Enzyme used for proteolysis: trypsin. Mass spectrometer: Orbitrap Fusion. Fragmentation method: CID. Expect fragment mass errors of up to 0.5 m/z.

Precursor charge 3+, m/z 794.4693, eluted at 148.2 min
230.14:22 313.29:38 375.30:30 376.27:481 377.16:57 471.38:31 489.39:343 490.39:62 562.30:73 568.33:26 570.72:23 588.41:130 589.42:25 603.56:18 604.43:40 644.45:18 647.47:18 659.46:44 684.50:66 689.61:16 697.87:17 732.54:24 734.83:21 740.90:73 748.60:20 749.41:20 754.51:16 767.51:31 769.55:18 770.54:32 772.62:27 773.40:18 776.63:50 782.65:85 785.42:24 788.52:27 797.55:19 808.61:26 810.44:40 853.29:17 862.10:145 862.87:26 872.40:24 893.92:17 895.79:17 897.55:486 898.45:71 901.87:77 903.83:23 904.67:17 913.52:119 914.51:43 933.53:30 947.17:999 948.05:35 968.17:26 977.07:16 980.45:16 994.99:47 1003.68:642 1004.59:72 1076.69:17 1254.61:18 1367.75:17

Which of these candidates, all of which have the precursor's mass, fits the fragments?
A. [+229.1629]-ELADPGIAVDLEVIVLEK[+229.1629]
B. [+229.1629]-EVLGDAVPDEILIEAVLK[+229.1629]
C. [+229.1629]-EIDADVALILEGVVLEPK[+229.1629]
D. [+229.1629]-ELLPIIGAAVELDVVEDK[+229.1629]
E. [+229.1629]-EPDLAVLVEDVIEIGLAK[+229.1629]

It's B: [+229.1629]-EVLGDAVPDEILIEAVLK[+229.1629]. For the b and y ions, the match counts are 3 for A, 10 for B, 6 for C, 3 for D and 2 for E.

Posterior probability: 99%
Fragment assignments:
  947.17 b16++
  1003.68 b17++
  897.55 b15++
  376.27 y1
  489.39 y2
  862.10 b14++
  588.41 y3
  913.52 b7
  740.90 b12++
  684.50 b11++
  490.39 y2 isotope
  377.16 y1 isotope
  659.46 y4
  914.51 b7 isotope
  770.54 y5-H2O
  471.38 y2-H2O
  589.42 y3 isotope
  1254.61 b10
  1367.75 b11